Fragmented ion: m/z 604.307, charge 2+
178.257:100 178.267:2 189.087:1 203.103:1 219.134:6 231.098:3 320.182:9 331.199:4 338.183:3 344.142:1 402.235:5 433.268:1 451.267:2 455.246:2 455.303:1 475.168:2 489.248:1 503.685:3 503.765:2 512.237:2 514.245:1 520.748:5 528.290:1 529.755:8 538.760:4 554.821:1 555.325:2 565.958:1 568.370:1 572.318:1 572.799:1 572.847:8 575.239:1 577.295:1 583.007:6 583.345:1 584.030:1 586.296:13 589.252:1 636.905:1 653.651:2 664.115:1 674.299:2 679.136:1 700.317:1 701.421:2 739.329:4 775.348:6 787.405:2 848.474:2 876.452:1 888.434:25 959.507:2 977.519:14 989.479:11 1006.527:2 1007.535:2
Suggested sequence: TEEDKATITSL, probability 0.99
PTMs: none
Intensity explained: 33%
Interpreted peaks: a2 at 203.103 | y2 at 219.134 | b2 at 231.098 | y3 at 320.182 | y4 at 433.268 | b4 at 475.168 | b10-H2O^2 at 529.755 | b10^2 at 538.760 | b6 at 674.299 | b7 at 775.348 | y8 at 848.474 | b8 at 888.434 | y9-H2O at 959.507 | y9 at 977.519 | b9 at 989.479

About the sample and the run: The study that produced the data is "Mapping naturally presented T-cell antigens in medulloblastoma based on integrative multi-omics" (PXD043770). Sample source (organism): Homo sapiens. Sample details: material: brain tumor tissue; clinical group: medulloblastoma; extract: HLA class I immunoprecipitation (W6/32). These peptides were analyzed without prior protease digestion. Measured on Orbitrap Fusion Lumos (CID).